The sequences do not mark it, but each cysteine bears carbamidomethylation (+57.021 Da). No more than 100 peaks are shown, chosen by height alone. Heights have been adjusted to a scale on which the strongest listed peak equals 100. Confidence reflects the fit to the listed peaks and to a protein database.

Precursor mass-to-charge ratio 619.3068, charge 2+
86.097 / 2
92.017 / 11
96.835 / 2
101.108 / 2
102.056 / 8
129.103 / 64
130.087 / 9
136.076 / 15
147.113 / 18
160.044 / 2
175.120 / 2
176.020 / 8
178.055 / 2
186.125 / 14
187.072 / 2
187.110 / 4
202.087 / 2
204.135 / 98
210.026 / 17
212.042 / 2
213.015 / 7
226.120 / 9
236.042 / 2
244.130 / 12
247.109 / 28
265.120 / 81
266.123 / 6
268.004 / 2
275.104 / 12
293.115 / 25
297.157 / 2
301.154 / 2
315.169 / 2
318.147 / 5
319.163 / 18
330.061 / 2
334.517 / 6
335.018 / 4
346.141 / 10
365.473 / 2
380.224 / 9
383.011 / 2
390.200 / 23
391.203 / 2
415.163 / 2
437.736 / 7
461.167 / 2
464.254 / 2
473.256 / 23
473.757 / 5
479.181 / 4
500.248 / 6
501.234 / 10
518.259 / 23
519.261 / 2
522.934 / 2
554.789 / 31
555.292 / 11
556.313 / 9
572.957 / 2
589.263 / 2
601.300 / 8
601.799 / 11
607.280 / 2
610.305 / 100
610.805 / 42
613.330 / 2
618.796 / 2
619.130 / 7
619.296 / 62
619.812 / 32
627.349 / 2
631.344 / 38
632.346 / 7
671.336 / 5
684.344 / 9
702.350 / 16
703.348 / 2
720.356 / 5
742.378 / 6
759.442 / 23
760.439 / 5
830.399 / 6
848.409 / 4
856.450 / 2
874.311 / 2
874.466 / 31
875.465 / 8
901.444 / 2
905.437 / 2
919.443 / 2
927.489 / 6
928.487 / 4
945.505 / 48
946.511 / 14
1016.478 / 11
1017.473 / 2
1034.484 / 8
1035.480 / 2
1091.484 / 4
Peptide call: EYADKLQADGK - very strong
PTMs: none
Molecular formula: C53H84N14O20
Calculated mass: 1236.5986 Da
Error: +0.3 ppm
Backbone bonds with an ion: 10 of 10
Measured neutral mass: 1236.599 Da
Stretches of unproven order: none
Peak identities: 610.305 -> precursor-H2O 2+; 204.135 -> y2; 265.120 -> a2; 129.103 -> y1-H2O; 945.505 -> y9; 610.805 -> precursor-H2O 2+ M+1; 631.344 -> y6; 554.789 -> y10 2+; 874.466 -> y8; 293.115 -> b2; 390.200 -> y4; 759.442 -> y7; 518.259 -> y5; 473.256 -> y9 2+; 147.113 -> y1; 319.163 -> y3; 702.350 -> b6-H2O; 136.076 -> Y immonium; 186.125 -> y2-H2O; 946.511 -> y9 M+1; 275.104 -> b2-H2O; 244.130 -> internal-DK; 555.292 -> y10 2+ M+1; 1016.478 -> b9-H2O; 501.234 -> y5-NH3; 346.141 -> b3-H2O; 130.087 -> y1-NH3; 380.224 -> y7 2+; 102.056 -> a1; 1034.484 -> b9; 875.465 -> y8 M+1; 632.346 -> y6 M+1; 437.736 -> y8 2+; 500.248 -> y5-H2O; 927.489 -> y9-H2O; 266.123 -> a2 M+1; 760.439 -> y7 M+1; 473.757 -> y9 2+ M+1; 720.356 -> b6; 479.181 -> b4; 187.110 -> y2-NH3; 928.487 -> y9-H2O M+1; 461.167 -> b4-H2O; 187.072 -> internal-AD; 1035.480 -> b9 M+1; 86.097 -> L/I immonium; 1017.473 -> b9-H2O M+1; 301.154 -> y3-H2O; 519.261 -> y5 M+1; 315.169 -> internal-ADK; 901.444 -> b8-H2O; 101.108 -> K immonium; 391.203 -> y4 M+1; 856.450 -> y8-H2O; 613.330 -> y6-H2O; 589.263 -> b5-H2O; 703.348 -> b6-H2O M+1; 464.254 -> y9-H2O 2+; 607.280 -> b5

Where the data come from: The protein sample was treated with trypsin for digestion. Recorded on Q Exactive.